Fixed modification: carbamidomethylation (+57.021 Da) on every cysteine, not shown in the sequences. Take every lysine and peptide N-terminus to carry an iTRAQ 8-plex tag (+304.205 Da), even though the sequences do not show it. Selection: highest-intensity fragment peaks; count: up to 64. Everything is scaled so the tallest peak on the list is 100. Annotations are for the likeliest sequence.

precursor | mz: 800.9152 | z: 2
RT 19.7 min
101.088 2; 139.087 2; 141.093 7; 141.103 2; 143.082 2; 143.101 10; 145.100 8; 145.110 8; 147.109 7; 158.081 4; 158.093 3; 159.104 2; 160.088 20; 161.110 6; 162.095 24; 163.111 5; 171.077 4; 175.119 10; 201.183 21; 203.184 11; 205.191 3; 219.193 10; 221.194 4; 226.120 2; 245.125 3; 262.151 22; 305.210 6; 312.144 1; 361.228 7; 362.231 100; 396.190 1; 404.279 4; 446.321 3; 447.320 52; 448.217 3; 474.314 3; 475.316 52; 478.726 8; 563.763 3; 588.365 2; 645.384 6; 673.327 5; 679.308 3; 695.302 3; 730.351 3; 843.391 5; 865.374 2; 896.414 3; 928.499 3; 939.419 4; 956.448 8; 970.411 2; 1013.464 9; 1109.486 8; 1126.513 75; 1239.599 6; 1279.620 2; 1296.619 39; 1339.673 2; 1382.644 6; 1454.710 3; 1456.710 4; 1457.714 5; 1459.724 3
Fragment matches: 175.12 is y1; 262.15 is y2; 448.22 is y4; 673.33 is y6; 730.35 is y7; 843.39 is y8; 956.45 is y9; 478.73 is y9^2+; 1013.46 is y10; 1126.51 is y11; 563.76 is y11^2+; 1239.60 is y12; 362.23 is b1; 475.32 is b2; 588.37 is b3; 645.38 is b4; 928.50 is b7; 1339.67 is b11; 158.09 is y1-NH3; 245.13 is y2-NH3; 939.42 is y9-NH3; 1109.49 is y11-NH3; 447.32 is a2; 143.08 is int P[+15.9949]G-CO; 171.08 is int P[+15.9949]G; 226.12 is int PQ; 396.19 is int P[+15.9949]GPQ; 305.21 is intact tag
Top hit: GLP[+15.9949]GP[+15.9949]P[+15.9949]GPQGESR
Estimated probability: 0.90
Modified residues: oxidation on P3, oxidation on P5 and oxidation on P6; Monoisotopic mass: 1599.8160 Da; Error: -0.1 ppm; Share of listed intensity explained: 62%; Backbone bonds with an ion: 10 of 12; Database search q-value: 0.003; Protein's organism: Homo sapiens; Observed mass: 1599.816 Da; Stretches of unproven order: P8-Q9, G10-E11

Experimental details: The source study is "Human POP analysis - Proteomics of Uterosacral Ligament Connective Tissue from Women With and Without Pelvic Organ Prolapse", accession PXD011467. The biological source of the sample is Homo sapiens. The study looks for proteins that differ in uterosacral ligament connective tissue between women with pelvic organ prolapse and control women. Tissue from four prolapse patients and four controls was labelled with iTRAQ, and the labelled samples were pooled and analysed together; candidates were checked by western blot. Sample details: material: uterosacral ligament connective tissue. Peptides were generated by digestion with trypsin. Instrument of acquisition: Q Exactive.